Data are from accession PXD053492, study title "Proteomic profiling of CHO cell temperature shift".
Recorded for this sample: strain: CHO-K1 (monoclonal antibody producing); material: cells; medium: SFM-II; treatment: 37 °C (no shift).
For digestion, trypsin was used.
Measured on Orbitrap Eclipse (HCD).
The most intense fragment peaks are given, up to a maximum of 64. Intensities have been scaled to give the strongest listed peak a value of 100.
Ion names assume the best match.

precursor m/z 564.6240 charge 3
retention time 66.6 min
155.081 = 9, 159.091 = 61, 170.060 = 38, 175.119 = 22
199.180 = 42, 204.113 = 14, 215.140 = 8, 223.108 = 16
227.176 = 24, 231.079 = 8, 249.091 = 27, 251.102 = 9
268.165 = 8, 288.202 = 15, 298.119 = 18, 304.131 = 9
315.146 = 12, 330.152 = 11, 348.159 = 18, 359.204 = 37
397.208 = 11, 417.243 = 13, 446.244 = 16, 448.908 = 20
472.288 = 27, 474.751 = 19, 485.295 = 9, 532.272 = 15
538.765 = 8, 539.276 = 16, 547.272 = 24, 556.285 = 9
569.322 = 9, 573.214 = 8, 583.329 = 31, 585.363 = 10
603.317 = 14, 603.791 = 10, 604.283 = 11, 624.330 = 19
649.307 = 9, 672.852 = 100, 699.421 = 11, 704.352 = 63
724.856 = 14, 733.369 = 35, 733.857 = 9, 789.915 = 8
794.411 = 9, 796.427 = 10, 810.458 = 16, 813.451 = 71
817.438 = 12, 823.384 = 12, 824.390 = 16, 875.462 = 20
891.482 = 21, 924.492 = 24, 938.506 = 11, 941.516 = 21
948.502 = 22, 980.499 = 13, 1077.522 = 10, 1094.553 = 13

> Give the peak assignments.
175.119 = y1, 569.322 = y5, 891.482 = y8, 446.244 = y8++, 948.502 = y9, 474.751 = y9++, 539.276 = y10++, 624.330 = y12++, 672.852 = y13++, 448.908 = y13+++, 249.091 = b2, 348.159 = b3, 231.079 = b2-H2O, 330.152 = b3-H2O, 268.165 = internal-PGL, 397.208 = internal-PGLE

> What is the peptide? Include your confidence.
{"M[Oxidation]TVPGLEGPPQHGLSR": "99%"}
Apparently also in the isolation window: ILAGDKNYITADELR, 3+, precursor 564.64. Ions: 227.176 = b2, 288.202 = y2, 417.243 = y3, 532.272 = y4, 817.438 = y7, 875.462 = b8, 980.499 = y8, 1094.553 = y9